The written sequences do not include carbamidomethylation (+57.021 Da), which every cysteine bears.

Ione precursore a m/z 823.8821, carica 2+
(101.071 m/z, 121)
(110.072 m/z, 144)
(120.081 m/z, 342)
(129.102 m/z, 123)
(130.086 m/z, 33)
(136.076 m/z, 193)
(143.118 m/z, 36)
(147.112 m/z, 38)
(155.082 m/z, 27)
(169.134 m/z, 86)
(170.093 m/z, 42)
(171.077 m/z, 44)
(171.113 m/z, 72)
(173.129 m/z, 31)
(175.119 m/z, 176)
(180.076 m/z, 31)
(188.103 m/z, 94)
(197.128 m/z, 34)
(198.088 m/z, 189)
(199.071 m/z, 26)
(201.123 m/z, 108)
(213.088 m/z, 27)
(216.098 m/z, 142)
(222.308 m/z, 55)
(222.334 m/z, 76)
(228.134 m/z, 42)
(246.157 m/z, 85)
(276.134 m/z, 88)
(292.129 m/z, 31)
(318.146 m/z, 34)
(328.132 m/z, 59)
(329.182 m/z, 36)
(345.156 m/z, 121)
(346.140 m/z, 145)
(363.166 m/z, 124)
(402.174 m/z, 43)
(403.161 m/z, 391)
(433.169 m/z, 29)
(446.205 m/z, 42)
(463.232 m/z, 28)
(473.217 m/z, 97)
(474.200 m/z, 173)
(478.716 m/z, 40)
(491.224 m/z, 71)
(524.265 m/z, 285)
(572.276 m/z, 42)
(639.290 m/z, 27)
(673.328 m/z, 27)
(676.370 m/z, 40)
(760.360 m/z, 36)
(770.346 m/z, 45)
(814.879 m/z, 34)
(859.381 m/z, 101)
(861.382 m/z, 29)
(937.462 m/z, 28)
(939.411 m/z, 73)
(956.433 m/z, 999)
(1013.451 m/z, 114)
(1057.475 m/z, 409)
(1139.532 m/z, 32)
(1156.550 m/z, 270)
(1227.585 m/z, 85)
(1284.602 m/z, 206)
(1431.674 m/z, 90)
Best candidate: QSFGAVTPGYDFMAR, probability 0.99
PTMs: none | Matched intensity: 84% | Bond coverage: 11 of 14 | Source protein: Patatin-like phospholipase domain-containing protein 4 (PNPLA4, P41247) | Taxon: Homo sapiens | Observed mass: 1645.750 Da | Residues the ladder does not order: Q1-S2, G9-Y10, F12-M13
Fragment ions:
101.071	a1
120.081	imm(F)
136.076	imm(Y)
143.118	internal AV-CO
155.082	internal PG
171.113	internal AV
173.129	internal VT-CO
175.119	y1
188.103	a2
198.088	b2-H2O
199.071	b2-NH3
201.123	internal VT
216.098	b2
228.134	internal GAV
246.157	y2
276.134	internal FGA
292.129	internal SFG
318.146	internal PGY
329.182	internal GAVT
345.156	b3-H2O
346.140	b3-NH3
363.166	b3
402.174	b4-H2O
403.161	b4-NH3
433.169	internal PGYD
463.232	a5
473.217	b5-H2O
474.200	b5-NH3
478.716	y8 2+
491.224	b5
524.265	y4
572.276	b6-H2O
639.290	y5
673.328	b7-H2O
814.879	parent-H2O 2+
859.381	y7
939.411	y8-NH3
956.433	y8
1057.475	y9
1139.532	y10-NH3
1156.550	y10
1227.585	y11
1284.602	y12
1431.674	y13

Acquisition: Sample organism: Homo sapiens. Experimental condition: material: kidney tissue; method: LC-MS/MS, Q Exactive HF. The peptides result from digestion with trypsin. The fragments were produced by HCD.